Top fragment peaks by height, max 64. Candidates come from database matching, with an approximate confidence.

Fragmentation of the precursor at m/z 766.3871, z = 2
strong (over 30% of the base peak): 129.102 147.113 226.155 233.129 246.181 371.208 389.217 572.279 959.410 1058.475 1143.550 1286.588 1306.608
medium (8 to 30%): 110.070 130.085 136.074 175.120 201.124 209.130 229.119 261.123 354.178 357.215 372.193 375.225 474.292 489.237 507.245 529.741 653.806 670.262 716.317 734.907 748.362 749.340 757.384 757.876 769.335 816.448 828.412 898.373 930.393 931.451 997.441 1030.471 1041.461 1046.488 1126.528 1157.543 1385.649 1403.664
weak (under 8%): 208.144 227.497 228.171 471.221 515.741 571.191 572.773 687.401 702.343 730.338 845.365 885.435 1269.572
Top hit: KPYPDDENVVEVK
Estimated probability: 99%
PTMs: none | Elemental formula: C68H106N16O24 | Calculated monoisotopic mass: 1530.7566 Da | Precursor error: +2.0 ppm | Explained intensity: 81% | Protein: Aminopeptidase (NPEPPS, E1BP91) | Position in protein: 224-236 | Measured neutral mass: 1530.760 Da
Interpreted peaks: y10 1143.55, y2 246.18, b11 1286.59, b9 1058.48, y1 147.11, b8 959.41, internal PY-28 233.13, b3-18 371.21, b2 226.16, y1-18 129.10, b3 389.22, y11 1306.61, y10^2+ 572.28, prec-17^2+ 757.88, y12 1403.66, b10 1157.54, prec-18^2+ 757.38, y3-18 357.22, internal PDDENV 670.26, b12 1385.65, y3 375.23, internal PY 261.12, b9^2+ 529.74, y9 1046.49, y1-17 130.09, b2-17 209.13, internal VE-28 201.12, y11^2+ 653.81, y10-17 1126.53, internal VE 229.12, y4 474.29, immonium Y 136.07, b9-17 1041.46, y7 816.45, b3-17 372.19, b6 716.32, y6 687.40, b2-18 208.14, y12^2+ 702.34, b11-17 1269.57, b7 845.37, y2-18 228.17

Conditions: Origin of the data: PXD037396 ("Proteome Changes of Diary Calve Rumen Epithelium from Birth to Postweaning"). Taxonomy: Bos taurus. The digestion used trypsin. Recorded with HCD fragmentation (instrument: Q Exactive HF).